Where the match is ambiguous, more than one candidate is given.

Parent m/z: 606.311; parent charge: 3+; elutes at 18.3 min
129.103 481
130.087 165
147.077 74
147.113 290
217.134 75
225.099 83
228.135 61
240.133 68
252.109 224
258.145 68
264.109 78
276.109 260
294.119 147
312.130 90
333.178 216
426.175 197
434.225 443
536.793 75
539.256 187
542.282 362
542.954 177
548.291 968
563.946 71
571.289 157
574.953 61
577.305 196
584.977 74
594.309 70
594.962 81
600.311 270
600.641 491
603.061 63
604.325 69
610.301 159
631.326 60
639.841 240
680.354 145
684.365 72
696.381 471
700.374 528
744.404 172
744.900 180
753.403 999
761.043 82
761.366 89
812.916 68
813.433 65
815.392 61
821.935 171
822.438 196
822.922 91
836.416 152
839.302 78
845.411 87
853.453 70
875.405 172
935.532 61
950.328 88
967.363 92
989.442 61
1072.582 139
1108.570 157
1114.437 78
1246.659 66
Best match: SSHNLAVHRMIHTGEK 99%
Mods: none
Protein match: E3 ubiquitin-protein ligase ZFP91 (ZFP91, Q96JP5)
Residues: 383-398
Taxon: Homo sapiens
Residues whose order the peaks leave open: H8-M10, G14-E15
Fragment assignments: 129.103 is y1-18 | 130.087 is y1-17 | 147.077 is a2 | 147.113 is y1 | 225.099 is int(SH) | 228.135 is int(NL) | 252.109 is int(HN) | 258.145 is y2-18 | 294.119 is b3-18 | 312.130 is b3 | 333.178 is y3 | 426.175 is b4 | 434.225 is y4 | 539.256 is b5 | 548.291 is y14(3+) | 571.289 is y5 | 577.305 is y15(3+) | 600.311 is precursor-18(3+) | 600.641 is precursor-17(3+) | 604.325 is y10(2+) | 610.301 is b6 | 631.326 is y11-17(2+) | 639.841 is y11(2+) | 684.365 is y6 | 696.381 is y12(2+) | 744.404 is y13-18(2+) | 744.900 is y13-17(2+) | 753.403 is y13(2+) | 812.916 is y14-18(2+) | 813.433 is y14-17(2+) | 821.935 is y14(2+) | 822.438 is y14(2+) 13C | 1108.570 is y9 | 1246.659 is b11

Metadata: Organism of origin: Homo sapiens. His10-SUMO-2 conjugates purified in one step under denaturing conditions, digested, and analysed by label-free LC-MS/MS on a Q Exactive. Experimental condition: strain: U2OS; treatment: untreated; time: 0 h; extract: His10-SUMO-2 conjugate purification (denaturing). Enzymatic digestion was performed using trypsin. Acquired with HCD fragmentation.